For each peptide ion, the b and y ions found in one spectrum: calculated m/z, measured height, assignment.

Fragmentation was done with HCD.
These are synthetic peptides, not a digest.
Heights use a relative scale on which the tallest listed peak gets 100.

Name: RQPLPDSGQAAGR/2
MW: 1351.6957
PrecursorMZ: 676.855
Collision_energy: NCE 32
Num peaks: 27
175.12 12 y1
232.14 2 y2
285.17 20 b2
303.18 3 y3
374.21 3 y4
426.22 1 b8(2+)
429.71 6 y9(2+)
490.25 5 b9(2+)
495.30 19 b4
525.77 7 b10(2+)
559.29 3 y6
561.29 1 b11(2+)
589.80 6 b12(2+)
598.80 2 y12(2+)
646.33 100 y7
707.38 73 b6
761.35 2 y8
794.42 3 b7
851.44 4 b8
858.41 20 y9
971.49 3 y10
979.50 6 b9
1050.53 8 b10
1068.54 42 y11
1121.57 5 b11
1178.59 13 b12
1196.60 19 y12

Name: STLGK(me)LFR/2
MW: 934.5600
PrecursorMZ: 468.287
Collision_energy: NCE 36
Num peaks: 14
175.12 31 y1
189.09 27 b2
289.19 6 y4(2+)
317.71 41 y5(2+)
322.19 12 y2
374.25 55 y6(2+)
424.77 31 y7(2+)
435.27 28 y3
577.38 11 y4
614.39 4 b6
634.40 100 y5
747.49 55 y6
761.46 1 b7
848.54 3 y7

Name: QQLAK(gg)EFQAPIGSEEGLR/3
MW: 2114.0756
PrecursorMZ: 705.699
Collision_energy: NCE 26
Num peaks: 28
175.12 2 y1
257.12 7 b2
345.22 3 y3
370.21 3 b3
441.25 3 b4
474.27 3 y4
479.25 67 y9(2+)
480.25 3 b7(2+)
514.77 14 y10(2+)
544.28 3 b8(2+)
579.80 5 b9(2+)
603.31 4 y5
628.33 1 b10(2+)
652.34 1 y12(2+)
690.34 8 y6
747.36 44 y7
812.43 2 b6
821.42 2 b14(2+)
837.93 6 y14(2+)
860.45 15 y8
873.44 8 y15(2+)
929.99 9 y16(2+)
957.50 100 y9
959.49 5 b7
1028.54 24 y10
1156.60 5 y11
1158.59 7 b9
1303.66 1 y12

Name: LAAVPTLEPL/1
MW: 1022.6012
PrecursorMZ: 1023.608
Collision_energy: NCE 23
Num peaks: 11
229.15 2 y2
256.17 2 b3
355.23 5 b4
452.29 1 b5
553.33 5 b6
666.42 22 b7
669.38 84 y6
768.45 5 y7
795.46 100 b8
839.49 3 y8
892.51 2 b9

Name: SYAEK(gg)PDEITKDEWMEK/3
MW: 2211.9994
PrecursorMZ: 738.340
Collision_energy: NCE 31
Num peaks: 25
147.11 15 y1
251.10 49 b2
276.16 10 y2
322.14 13 b3
407.20 12 y3
483.22 4 y7(2+)
533.75 5 y8(2+)
590.29 4 y9(2+)
593.28 11 y4
654.81 10 y10(2+)
693.32 7 b5
712.32 6 y11(2+)
722.32 10 y5
760.85 100 y12(2+)
837.34 20 y6
881.92 59 y13(2+)
946.44 18 y14(2+)
965.44 12 y7
981.96 65 y15(2+)
1034.44 3 b8
1066.49 24 y8
1179.57 7 y9
1308.61 4 y10
1423.64 3 y11
1520.69 26 y12

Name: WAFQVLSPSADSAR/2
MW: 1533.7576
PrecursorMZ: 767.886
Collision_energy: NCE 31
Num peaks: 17
175.12 4 y1
258.12 36 b2
333.19 15 y3
352.17 2 y7(2+)
405.19 14 b3
448.22 2 y4
533.25 10 b4
606.28 2 y6
632.32 9 b5
703.34 63 y7
745.40 4 b6
790.37 71 y8
903.45 100 y9
1002.52 53 y10
1130.58 23 y11
1277.65 16 y12
1348.69 5 y13

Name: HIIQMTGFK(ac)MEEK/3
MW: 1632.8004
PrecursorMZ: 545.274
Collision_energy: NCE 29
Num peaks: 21
147.11 19 y1
246.65 16 b4(2+)
251.15 30 b2
276.16 15 y2
362.69 19 b6(2+)
364.23 24 b3
405.20 12 y3
427.21 15 y6(2+)
455.72 6 y7(2+)
492.29 98 b4
506.24 9 y8(2+)
536.24 47 y4
623.33 43 b5
706.34 61 y5
724.38 3 b6
781.40 13 b7
853.41 25 y6
910.43 100 y7
928.47 8 b8
1011.48 27 y8
1142.52 1 y9